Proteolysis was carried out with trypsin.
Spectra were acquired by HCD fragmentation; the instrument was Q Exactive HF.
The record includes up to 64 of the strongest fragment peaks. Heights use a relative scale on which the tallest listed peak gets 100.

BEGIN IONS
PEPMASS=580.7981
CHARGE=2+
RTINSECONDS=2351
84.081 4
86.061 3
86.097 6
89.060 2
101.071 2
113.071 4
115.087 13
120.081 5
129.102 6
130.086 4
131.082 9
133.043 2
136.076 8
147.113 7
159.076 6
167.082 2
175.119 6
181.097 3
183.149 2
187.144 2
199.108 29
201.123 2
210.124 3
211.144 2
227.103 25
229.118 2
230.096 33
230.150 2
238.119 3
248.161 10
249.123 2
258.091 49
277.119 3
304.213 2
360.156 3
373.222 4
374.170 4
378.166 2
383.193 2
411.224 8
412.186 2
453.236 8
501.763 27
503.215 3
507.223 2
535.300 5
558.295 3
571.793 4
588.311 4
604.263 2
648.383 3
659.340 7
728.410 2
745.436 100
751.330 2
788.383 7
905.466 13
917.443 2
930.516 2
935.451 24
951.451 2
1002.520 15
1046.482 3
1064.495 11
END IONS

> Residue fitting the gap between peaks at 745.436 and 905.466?
Between the peaks lies a gap of 160.030, matching cysteine (C) with carbamidomethylation, for which the residue mass is 160.031.

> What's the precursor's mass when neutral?
Taking the proton mass 1.00728 off the m/z and then multiplying by 2 gives 1159.582 Da.

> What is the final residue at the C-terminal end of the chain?
R = arginine.

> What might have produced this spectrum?
GTPC(cam)PINFVR, 99%

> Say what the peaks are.
745.44 → y(6)
258.09 → internal PC(cam)
230.10 → internal PC(cam)-CO
199.11 → internal TP
501.76 → y(8)^2
1002.52 → y(8)
905.47 → y(7)
131.08 → a(2)
453.24 → y(7)^2
159.08 → b(2)
86.10 → immonium L/I
175.12 → y(1)
535.30 → y(4)
120.08 → immonium F
373.22 → y(6)^2
571.79 → precursor-H2O^2
648.38 → y(5)
238.12 → b(3)-H2O
181.10 → internal TP-H2O
133.04 → immonium C(cam)
183.15 → internal PI-CO
728.41 → y(6)-NH3
211.14 → internal PI

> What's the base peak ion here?
Assignment for m/z 745.436: y(6), i.e. the last 6 residues (PINFVR), charge 1+.

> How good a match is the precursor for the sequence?
m/z (calc) = 580.7977; error = +0.7 ppm.

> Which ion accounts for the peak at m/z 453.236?
m/z 453.236 = y(7)^2; the last 7 residues (CPINFVR), charge 2+.